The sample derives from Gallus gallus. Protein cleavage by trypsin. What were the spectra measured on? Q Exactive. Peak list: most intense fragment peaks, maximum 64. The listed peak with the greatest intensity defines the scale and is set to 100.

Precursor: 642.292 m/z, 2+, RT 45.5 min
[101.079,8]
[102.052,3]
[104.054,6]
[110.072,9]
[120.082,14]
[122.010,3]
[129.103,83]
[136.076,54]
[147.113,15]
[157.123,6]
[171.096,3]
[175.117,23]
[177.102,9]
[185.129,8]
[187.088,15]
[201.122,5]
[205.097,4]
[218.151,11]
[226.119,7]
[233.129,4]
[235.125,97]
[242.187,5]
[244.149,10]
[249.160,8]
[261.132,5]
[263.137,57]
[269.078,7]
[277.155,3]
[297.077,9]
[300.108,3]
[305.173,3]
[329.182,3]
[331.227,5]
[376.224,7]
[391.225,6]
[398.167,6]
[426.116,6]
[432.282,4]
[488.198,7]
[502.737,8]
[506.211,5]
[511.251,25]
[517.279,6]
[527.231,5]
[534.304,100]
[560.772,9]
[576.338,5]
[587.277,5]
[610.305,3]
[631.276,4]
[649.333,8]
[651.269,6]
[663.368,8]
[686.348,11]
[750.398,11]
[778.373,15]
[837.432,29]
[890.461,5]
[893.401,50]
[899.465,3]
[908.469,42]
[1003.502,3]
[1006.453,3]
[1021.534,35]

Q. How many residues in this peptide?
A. The peptide is 10 residues long.

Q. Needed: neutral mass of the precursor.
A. It comes to 1282.569 Da, via (m/z − 1.00728) × 2.

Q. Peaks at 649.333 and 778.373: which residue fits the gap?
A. Difference 129.040, in line with glutamate (E) (residue mass 129.043).

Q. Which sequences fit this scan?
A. C[+45.9877]LKDEDPYVR (99%)

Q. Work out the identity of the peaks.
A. 122.010 [a1] | 136.076 [Y immonium] | 175.117 [y1] | 488.198 [b4-H2O] | 502.737 [y8-NH3^2] | 506.211 [b4] | 511.251 [y8^2] | 517.279 [y4-NH3] | 534.304 [y4] | 649.333 [y5] | 778.373 [y6] | 893.401 [y7]